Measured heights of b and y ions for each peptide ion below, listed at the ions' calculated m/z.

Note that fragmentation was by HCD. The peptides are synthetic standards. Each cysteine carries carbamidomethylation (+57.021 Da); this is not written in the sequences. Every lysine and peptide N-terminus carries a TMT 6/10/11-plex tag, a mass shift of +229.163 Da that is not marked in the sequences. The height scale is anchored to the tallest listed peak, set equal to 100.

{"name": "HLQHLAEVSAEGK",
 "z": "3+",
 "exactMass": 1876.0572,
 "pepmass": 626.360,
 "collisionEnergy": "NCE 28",
 "mz": [529.801, 720.409, 579.335, 373.219, 429.761, 465.280, 433.297, 562.340, 633.377, 622.851, 608.372, 722.891, 819.477, 1019.557, 745.431, 948.520, 376.276, 658.370, 480.313, 635.354, 367.229, 858.515, 751.402, 1058.594],
 "i": [100, 48, 45, 44, 41, 41, 32, 30, 27, 22, 13, 13, 12, 10, 8, 8, 6, 6, 3, 3, 2, 2, 1, 1],
 "assignment": ["b7^2", "y5", "b8^2", "b4^2", "b5^2", "b6^2", "y2", "y3", "y4", "b9^2", "b3", "b11^2", "y6", "y8", "b4", "y7", "y1", "b10^2", "b2", "y10^2", "b1", "b5", "b12^2", "b7"]}

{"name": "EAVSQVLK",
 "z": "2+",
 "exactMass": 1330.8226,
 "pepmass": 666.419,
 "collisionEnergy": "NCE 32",
 "mz": [803.519, 376.276, 529.318, 430.250, 359.213, 489.360, 843.477, 744.409, 973.624, 956.561, 588.428, 902.587, 616.350],
 "i": [100, 95, 90, 89, 79, 76, 69, 62, 49, 44, 41, 37, 36],
 "assignment": ["y5", "y1", "b3", "b2", "b1", "y2", "b6", "b5", "y7", "b7", "y3", "y6", "b4"]}

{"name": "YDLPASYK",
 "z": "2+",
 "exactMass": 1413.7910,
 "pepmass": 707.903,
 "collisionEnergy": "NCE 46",
 "mz": [508.260, 393.234, 376.276, 621.345, 794.461, 626.371, 539.339, 697.408, 718.397, 789.434, 907.545],
 "i": [100, 17, 16, 9, 9, 8, 7, 4, 4, 2, 1],
 "assignment": ["b2", "b1", "y1", "b3", "y5", "y3", "y2", "y4", "b4", "b5", "y6"]}